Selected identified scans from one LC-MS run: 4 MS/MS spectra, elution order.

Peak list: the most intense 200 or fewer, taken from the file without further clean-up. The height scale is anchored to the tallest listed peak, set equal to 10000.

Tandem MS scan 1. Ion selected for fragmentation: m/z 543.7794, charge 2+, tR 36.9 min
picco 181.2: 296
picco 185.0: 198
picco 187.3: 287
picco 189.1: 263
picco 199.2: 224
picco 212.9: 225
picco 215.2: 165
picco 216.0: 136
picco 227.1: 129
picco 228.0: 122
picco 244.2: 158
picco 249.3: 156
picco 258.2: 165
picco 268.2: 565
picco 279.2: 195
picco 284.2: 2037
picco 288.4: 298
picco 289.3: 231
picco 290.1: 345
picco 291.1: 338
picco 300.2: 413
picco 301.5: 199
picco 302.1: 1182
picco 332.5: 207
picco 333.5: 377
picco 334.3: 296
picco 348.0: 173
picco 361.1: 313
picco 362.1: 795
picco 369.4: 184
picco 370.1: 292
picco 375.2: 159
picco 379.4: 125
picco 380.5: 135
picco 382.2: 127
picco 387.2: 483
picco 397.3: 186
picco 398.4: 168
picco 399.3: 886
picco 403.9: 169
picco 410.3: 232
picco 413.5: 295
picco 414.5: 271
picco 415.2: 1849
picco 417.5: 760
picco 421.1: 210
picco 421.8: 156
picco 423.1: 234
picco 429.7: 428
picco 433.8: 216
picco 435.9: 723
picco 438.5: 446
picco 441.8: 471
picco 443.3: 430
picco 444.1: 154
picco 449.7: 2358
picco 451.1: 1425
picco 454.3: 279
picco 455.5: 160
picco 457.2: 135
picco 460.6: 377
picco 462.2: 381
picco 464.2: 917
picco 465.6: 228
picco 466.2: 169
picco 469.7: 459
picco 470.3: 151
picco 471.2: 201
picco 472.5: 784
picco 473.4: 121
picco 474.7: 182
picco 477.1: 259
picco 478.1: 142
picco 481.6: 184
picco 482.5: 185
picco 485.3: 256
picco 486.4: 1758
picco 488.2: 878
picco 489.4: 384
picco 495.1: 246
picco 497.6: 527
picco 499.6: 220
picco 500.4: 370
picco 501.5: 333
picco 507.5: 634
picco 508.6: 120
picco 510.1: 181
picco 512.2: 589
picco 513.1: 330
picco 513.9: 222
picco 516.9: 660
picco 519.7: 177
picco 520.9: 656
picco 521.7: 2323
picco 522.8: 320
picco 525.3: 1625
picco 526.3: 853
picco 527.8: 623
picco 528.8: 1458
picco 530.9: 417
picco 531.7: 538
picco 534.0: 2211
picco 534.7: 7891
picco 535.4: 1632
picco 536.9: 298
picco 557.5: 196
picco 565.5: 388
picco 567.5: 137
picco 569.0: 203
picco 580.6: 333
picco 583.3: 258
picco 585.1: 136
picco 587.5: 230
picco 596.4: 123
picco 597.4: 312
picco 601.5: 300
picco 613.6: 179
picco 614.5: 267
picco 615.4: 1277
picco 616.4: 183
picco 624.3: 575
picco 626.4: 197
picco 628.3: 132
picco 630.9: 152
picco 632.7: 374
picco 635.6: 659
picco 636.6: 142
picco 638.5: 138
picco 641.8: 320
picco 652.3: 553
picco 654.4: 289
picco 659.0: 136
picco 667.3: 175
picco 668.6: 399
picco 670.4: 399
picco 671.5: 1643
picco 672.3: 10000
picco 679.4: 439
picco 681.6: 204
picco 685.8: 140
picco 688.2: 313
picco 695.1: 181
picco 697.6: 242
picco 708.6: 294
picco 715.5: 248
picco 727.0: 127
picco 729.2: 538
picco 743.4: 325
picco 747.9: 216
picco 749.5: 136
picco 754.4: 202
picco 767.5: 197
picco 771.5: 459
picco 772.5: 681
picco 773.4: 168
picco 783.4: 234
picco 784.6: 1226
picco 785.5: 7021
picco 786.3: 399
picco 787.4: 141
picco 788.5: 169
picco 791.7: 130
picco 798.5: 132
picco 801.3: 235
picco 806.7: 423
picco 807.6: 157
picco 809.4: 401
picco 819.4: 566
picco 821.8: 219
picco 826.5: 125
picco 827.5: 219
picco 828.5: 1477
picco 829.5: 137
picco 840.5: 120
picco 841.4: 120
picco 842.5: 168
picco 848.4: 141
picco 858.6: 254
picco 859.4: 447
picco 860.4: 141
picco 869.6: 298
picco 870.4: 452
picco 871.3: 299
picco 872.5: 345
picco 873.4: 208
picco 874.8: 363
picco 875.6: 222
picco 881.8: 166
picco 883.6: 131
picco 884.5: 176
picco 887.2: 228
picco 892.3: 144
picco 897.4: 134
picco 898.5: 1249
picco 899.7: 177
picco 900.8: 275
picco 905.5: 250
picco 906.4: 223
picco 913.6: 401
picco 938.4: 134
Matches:
1. STIIGESMSR(+6), probability 99%
PTMs: a heavy SILAC label on R10
Error: -3.7 ppm
Matched intensity: 38%
From protein: Arginine--tRNA ligase, cytoplasmic (Rars1, Q9D0I9)
Peak annotations:
y_1: 181.2
b_2: 189.1
y_2: 268.2
b_3-H2O: 284.2
b_3: 302.1
y_3: 399.3
b_4: 415.2
y_8^2: 449.7
y_4: 486.4
prec-H2O^2: 534.7
b_6: 601.5
y_5: 615.4
y_5 M+1: 616.4
y_6: 672.3
y_7: 785.5
y_7 M+1: 786.3
y_8: 898.5

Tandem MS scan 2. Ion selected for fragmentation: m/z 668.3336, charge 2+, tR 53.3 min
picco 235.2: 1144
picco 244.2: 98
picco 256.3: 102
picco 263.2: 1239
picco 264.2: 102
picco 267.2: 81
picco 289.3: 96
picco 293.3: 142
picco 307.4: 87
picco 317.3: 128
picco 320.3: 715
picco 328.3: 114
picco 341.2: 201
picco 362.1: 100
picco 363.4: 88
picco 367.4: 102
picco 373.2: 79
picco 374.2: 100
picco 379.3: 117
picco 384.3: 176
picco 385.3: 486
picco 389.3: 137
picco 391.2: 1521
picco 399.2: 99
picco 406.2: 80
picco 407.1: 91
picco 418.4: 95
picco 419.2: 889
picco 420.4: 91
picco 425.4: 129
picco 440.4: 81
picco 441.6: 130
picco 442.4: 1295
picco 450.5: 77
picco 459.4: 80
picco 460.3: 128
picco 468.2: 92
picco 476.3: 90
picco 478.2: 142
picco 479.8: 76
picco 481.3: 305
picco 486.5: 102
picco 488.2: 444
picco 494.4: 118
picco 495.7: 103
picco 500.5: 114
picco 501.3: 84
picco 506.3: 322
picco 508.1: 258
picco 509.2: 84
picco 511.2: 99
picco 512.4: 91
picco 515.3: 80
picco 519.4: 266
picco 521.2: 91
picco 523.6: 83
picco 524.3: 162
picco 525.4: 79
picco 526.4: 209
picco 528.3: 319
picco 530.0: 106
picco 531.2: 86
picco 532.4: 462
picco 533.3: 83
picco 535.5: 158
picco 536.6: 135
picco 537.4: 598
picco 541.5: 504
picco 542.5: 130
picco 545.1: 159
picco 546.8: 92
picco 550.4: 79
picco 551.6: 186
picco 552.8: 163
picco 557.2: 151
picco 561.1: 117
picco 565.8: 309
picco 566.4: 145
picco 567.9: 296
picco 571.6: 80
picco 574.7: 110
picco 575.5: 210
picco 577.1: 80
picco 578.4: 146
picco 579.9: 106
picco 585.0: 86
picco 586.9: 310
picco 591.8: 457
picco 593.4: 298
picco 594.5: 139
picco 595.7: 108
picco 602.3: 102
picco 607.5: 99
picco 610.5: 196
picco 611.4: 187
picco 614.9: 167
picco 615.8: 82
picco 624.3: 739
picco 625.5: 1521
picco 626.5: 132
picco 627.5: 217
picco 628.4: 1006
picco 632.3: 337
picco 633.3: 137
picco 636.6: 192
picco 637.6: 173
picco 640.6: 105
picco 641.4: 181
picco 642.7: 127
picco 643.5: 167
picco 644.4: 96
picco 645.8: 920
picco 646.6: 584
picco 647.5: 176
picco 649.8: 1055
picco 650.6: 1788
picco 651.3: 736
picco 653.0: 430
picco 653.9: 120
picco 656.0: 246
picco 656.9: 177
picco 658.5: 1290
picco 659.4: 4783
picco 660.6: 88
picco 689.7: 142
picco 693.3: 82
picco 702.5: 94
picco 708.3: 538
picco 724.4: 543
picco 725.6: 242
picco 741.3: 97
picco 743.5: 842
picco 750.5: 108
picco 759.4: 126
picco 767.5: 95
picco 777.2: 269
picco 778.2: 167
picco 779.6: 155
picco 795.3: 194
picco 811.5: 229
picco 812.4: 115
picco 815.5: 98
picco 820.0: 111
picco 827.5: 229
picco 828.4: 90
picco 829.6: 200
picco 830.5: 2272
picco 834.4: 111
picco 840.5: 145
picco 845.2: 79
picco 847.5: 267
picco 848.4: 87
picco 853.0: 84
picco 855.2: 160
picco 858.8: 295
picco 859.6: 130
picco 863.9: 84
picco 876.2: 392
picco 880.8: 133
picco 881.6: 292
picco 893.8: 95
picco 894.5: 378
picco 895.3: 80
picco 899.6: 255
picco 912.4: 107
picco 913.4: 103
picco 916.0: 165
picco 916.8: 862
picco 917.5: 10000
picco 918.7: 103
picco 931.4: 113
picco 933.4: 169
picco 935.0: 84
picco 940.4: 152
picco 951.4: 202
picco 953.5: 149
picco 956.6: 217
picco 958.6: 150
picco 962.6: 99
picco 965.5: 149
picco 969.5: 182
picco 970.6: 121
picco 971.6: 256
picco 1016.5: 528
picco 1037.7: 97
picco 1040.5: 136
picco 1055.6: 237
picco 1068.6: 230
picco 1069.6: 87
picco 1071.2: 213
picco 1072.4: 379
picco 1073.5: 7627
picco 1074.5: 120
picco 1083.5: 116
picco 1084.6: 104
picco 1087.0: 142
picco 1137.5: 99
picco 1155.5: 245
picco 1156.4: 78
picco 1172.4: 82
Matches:
1. YVGVSSDSVGGFR(+6), probability 99%
PTMs: a heavy SILAC label on R13
Error: -2.7 ppm
Matched intensity: 53%
From protein: Clathrin interactor 1 (Clint1, Q99KN9)
Peak annotations:
a_2: 235.2
b_2: 263.2
b_3: 320.3
y_3: 385.3
a_4: 391.2
b_4: 419.2
y_4: 442.4
b_5-H2O: 488.2
b_5: 506.3
y_5: 541.5
y_5 M+1: 542.5
b_6-H2O: 575.5
y_12^2: 586.9
b_6: 593.4
b_6 M+1: 594.5
y_6: 628.4
prec-H2O^2: 659.4
b_7: 708.3
y_7: 743.5
y_8: 830.5
b_9: 894.5
b_9 M+1: 895.3
y_9-H2O: 899.6
y_9: 917.5
b_10: 951.4
y_10: 1016.5
y_11-H2O: 1055.6
y_11: 1073.5
y_11 M+1: 1074.5

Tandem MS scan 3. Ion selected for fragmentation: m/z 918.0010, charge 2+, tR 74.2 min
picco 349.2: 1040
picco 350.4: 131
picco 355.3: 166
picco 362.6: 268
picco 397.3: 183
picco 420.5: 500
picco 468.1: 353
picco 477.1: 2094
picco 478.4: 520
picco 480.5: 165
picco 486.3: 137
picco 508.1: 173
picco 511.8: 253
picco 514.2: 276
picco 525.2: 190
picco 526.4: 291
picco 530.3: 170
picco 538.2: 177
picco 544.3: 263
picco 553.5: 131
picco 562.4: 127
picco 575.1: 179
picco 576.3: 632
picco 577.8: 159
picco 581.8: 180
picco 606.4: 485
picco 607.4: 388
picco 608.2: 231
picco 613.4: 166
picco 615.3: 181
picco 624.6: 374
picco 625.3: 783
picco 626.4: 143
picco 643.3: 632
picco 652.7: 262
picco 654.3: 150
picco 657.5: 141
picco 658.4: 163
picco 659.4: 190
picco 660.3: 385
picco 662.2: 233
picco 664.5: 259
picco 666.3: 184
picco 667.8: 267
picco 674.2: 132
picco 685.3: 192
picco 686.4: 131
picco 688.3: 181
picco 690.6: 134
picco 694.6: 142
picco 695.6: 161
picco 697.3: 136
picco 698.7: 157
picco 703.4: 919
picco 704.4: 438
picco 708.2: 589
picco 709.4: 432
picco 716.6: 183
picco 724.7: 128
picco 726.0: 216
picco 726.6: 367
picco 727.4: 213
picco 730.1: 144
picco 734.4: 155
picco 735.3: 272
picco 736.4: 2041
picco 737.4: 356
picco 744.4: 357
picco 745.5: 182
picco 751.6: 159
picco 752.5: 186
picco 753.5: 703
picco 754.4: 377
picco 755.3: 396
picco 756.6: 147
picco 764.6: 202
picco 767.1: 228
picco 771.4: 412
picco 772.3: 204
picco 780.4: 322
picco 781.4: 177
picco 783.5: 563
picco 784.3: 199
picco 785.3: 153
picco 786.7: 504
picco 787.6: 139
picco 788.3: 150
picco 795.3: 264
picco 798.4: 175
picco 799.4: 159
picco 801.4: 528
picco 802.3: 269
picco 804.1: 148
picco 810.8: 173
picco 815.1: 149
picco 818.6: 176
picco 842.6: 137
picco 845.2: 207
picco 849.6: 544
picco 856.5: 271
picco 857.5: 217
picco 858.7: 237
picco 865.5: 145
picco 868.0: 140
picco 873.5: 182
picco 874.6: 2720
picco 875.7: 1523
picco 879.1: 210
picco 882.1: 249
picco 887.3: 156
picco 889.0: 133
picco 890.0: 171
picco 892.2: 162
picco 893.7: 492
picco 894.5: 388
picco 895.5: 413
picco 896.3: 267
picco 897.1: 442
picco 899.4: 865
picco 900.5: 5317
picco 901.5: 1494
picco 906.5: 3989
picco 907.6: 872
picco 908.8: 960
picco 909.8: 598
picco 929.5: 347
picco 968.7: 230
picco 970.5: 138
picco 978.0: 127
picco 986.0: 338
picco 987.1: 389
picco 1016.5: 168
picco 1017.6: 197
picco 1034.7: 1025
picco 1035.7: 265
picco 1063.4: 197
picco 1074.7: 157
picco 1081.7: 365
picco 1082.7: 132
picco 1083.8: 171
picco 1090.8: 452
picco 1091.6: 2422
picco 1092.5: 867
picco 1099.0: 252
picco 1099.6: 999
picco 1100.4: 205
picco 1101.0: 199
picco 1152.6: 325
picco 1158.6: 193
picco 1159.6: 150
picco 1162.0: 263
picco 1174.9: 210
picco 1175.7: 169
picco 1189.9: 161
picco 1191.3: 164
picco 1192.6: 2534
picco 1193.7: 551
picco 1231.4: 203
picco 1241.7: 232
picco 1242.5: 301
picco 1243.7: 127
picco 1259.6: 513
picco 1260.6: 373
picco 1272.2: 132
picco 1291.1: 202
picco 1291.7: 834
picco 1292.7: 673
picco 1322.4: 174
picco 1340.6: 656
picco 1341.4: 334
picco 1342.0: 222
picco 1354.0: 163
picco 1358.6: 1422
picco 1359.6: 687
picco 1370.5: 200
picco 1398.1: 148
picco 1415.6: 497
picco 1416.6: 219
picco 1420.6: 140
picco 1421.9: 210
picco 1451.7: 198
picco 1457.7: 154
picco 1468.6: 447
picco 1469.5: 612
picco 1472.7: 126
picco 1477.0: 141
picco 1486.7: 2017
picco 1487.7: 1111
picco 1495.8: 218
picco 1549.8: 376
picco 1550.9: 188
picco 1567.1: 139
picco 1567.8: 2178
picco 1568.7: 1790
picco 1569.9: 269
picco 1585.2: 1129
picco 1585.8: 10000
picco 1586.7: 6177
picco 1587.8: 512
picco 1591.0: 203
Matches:
1. LTLSEVTGQGLC(cam)VGAVPK(+6), probability 99%
PTMs: carbamidomethylation on C12 and a heavy SILAC label on K18
Error: -5.0 ppm
Matched intensity: 52%
Peak annotations:
y_3: 349.2
y_5: 477.1
b_5-H2O: 526.4
b_5: 544.3
y_6: 576.3
b_6-H2O: 625.3
b_6-H2O M+1: 626.4
b_6: 643.3
y_7: 736.4
y_7 M+1: 737.4
b_7: 744.4
b_7 M+1: 745.5
b_8-H2O: 783.5
b_8-H2O M+1: 784.3
b_8: 801.4
b_8 M+1: 802.3
y_8: 849.6
y_9: 906.5
y_9 M+1: 907.6
prec-H2O^2: 908.8
b_9: 929.5
y_10: 1034.7
y_10 M+1: 1035.7
y_11: 1091.6
y_11 M+1: 1092.5
b_11: 1099.6
y_12: 1192.6
y_12 M+1: 1193.7
b_12-NH3: 1242.5
b_12-NH3 M+1: 1243.7
b_12: 1259.6
b_12 M+1: 1260.6
y_13: 1291.7
y_13 M+1: 1292.7
b_13-H2O: 1340.6
b_13: 1358.6
b_13 M+1: 1359.6
b_14: 1415.6
b_14 M+1: 1416.6
b_15-H2O: 1468.6
b_15: 1486.7
b_15 M+1: 1487.7
b_16-H2O: 1567.8
b_16: 1585.8
b_16 M+1: 1586.7

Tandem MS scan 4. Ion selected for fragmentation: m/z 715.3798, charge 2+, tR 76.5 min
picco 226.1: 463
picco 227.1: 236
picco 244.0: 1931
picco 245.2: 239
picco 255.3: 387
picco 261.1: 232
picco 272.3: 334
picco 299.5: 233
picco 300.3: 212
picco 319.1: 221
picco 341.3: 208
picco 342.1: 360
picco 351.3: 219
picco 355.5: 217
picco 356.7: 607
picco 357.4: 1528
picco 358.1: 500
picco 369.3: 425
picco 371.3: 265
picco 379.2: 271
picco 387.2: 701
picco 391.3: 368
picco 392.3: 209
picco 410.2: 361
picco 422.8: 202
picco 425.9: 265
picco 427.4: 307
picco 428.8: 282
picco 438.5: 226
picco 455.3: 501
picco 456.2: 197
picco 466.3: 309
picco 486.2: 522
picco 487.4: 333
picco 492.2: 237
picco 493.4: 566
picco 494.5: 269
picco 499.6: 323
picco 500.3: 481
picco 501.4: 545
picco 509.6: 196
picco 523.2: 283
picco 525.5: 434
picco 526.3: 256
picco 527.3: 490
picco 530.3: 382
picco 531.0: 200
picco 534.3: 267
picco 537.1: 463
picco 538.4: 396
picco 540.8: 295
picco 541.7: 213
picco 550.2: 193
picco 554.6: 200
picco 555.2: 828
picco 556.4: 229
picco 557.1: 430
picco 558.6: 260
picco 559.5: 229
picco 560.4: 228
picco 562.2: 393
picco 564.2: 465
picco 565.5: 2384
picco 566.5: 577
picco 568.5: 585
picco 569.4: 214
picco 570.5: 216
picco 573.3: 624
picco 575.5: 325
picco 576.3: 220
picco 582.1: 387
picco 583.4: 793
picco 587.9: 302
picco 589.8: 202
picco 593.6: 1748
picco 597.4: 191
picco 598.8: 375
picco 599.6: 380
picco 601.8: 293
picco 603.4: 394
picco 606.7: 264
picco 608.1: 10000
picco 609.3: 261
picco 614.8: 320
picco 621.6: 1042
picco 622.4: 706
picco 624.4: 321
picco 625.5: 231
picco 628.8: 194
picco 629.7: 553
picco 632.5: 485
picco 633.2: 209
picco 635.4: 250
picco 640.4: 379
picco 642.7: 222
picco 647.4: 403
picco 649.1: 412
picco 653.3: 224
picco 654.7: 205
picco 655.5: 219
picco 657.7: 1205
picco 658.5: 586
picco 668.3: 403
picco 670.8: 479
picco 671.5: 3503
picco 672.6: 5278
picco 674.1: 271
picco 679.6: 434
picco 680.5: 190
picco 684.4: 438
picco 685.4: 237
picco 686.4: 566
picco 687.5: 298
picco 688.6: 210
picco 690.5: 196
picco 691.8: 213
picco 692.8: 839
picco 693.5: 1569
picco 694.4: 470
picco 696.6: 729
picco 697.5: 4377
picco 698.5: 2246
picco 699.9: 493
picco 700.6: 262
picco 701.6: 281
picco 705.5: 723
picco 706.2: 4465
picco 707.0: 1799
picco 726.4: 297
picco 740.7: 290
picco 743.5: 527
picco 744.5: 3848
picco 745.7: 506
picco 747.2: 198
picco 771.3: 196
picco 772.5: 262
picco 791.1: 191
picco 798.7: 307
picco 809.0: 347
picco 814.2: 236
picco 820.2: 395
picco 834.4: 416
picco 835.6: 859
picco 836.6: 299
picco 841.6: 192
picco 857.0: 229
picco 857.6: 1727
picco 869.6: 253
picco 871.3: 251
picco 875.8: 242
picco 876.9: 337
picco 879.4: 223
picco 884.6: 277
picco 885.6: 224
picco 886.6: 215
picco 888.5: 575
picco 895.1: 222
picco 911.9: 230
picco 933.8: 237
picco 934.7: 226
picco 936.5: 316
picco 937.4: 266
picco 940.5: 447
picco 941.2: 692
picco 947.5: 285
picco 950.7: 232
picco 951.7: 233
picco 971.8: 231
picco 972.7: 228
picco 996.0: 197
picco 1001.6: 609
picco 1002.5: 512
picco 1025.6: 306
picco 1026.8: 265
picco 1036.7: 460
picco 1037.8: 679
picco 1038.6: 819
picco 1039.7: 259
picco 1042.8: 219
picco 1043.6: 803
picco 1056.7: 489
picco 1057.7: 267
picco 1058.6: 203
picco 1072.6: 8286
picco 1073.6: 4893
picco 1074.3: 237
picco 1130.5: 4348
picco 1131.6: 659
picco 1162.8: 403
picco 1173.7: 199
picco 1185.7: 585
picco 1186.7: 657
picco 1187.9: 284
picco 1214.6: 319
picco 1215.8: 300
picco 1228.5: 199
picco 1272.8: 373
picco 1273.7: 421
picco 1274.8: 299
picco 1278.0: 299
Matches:
1. LSVGESISLDEFK(+6), probability 99%
PTMs: a heavy SILAC label on K13
Error: +0.5 ppm
Matched intensity: 20%
From protein: Calcium uptake protein 2, mitochondrial (Micu2, Q8CD10)
Peak annotations:
a_3: 272.3
b_4: 357.4
b_5: 486.2
b_6-H2O: 555.2
b_6-H2O M+1: 556.4
b_6: 573.3
b_7: 686.4
b_7 M+1: 687.5
prec-H2O^2: 706.2
y_6: 744.5
y_7: 857.6
b_10: 1001.6
y_9: 1073.6
y_10: 1130.5
y_10 M+1: 1131.6

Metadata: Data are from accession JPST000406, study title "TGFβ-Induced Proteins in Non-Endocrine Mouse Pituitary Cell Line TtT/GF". Species of origin: Mus musculus. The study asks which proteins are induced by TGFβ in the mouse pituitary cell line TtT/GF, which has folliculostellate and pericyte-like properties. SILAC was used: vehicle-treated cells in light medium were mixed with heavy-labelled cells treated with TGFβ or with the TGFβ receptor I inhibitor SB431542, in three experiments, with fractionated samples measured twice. Experimental condition: strain: TtT/GF; material: cultured cells; silac mix: vehicle (light) and TGFβ (heavy); fraction: fraction 9. The protein sample was treated with trypsin for digestion. The data come from LTQ Orbitrap. Fragment masses are of low resolution, good to about 0.5 m/z.